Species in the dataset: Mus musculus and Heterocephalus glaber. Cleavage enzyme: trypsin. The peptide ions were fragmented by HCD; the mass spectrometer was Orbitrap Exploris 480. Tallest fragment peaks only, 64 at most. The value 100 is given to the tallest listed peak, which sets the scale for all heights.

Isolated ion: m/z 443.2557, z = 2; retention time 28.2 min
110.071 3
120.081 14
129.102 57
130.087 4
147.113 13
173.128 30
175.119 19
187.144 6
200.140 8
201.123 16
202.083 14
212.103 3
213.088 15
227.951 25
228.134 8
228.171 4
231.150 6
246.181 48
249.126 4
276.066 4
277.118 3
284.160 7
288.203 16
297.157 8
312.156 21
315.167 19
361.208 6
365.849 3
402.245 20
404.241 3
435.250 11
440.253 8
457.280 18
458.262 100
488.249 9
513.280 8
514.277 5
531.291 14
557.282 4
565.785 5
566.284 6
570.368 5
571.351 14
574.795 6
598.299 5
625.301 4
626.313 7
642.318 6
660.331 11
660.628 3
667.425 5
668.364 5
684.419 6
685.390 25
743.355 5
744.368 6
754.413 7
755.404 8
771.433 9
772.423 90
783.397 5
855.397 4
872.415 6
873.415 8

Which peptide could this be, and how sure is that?
ISNLPN(+0.98)VK (confidence 99%)

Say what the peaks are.
147.11 is y1, 246.18 is y2, 361.21 is y3, 458.26 is y4, 571.35 is y5, 685.39 is y6, 772.42 is y7, 201.12 is b2, 315.17 is b3, 129.10 is y1-H2O, 130.09 is y1-NH3, 228.17 is y2-H2O, 440.25 is y4-H2O, 668.36 is y6-NH3, 754.41 is y7-H2O, 755.40 is y7-NH3, 297.16 is b3-H2O, 173.13 is a2, 200.14 is int NL-CO, 202.08 is int SN, 213.09 is int PN(+0.98), 228.13 is int NL, 312.16 is int PN(+0.98)V

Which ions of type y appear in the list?
y1, y2, y3, y4, y5, y6 and y7.

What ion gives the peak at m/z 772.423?
That peak, m/z 772.423, is y7: the last 7 residues (SNLPNVK), charge 1+.

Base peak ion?
m/z 458.262 = y4; the last 4 residues (PNVK), charge 1+.